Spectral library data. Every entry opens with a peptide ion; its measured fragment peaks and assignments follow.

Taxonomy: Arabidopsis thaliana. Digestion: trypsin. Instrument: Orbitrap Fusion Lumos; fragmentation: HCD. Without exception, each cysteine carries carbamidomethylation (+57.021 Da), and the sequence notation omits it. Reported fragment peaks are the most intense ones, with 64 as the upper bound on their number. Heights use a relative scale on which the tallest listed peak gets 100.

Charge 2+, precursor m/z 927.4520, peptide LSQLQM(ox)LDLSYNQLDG
191.066 19 y2
201.123 15 b2
226.082 17
229.118 43 int LD
242.149 26 int QL
243.108 100 int NQ
251.102 14 int SY
278.113 30 int YN
304.149 38 y3
311.171 50 b3-H2O
329.181 78 b3
339.166 19
356.192 31 int NQL
357.176 30 int QLD
365.145 22 int SYN
382.171 19
389.144 15
389.184 15 int LQM(ox)
406.171 39 int YNQ
414.197 17 y4-H2O
432.208 26 y4
442.265 58 b4
454.192 25
471.219 30 int NQLD
476.176 14
493.203 48 int SYNQ
504.210 20 int QM(ox)LD
519.255 18 int YNQL
546.251 29 y5
570.323 49 b5
589.260 22
606.286 54
617.294 26
634.281 14
653.357 14 b6-CH4SO
699.347 28 b6-H2O
700.334 22 b6-NH3
704.289 22
709.314 20 y6
717.359 63 b6
721.314 46
766.443 19 b7-CH4SO
775.878 54
796.347 18 y7
813.417 18 b7-NH3
817.376 23
830.442 65 b7
834.397 39
881.468 14 b8-CH4SO
909.430 18 y8
945.468 98 b8
981.434 25
994.553 17 b9-CH4SO
1013.537 15
1040.540 23 b9-H2O
1058.551 82 b9
1092.466 17
1127.573 59 b10-H2O
1145.583 53 b10
1222.570 14
1290.638 26 b11-H2O
1308.643 17 b11
1422.690 18 b12
1550.750 26 b13
Match confidence: 0.99

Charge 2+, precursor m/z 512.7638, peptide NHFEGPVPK
110.071 12 H immonium
129.102 100 y1-H2O
130.086 6 y1-NH3
136.075 28
147.076 6
147.112 14 y1
157.097 20
175.118 19
178.052 10
201.123 7
209.066 10
209.103 9
210.025 6
216.097 8
226.154 13 y2-H2O
235.082 9 b2-NH3
244.165 45 y2
249.159 27 y5++
251.102 19
252.108 30 b2
277.154 17
290.146 7
327.202 12
328.150 6
355.197 10
374.688 11
393.187 12
399.177 9 b3
427.204 11
431.230 8
455.229 6
455.741 13 y8++
469.275 6
472.270 12
481.200 8
490.743 7
491.738 8
495.253 8
495.739 13
497.307 9 y5
503.757 10 precursor-H2O++
504.253 19 precursor-NH3++
528.220 6 b4
564.262 18
585.241 6 b5
635.286 19
655.769 8
659.289 31
691.288 50
741.360 10
745.390 8
748.370 32
753.365 7 a7
764.336 5 b7-NH3
773.419 24 y7
781.362 27 b7
794.397 6
808.458 13
821.392 6
874.366 7
879.422 6
896.422 6
897.398 11
961.398 6
Match confidence: 0.99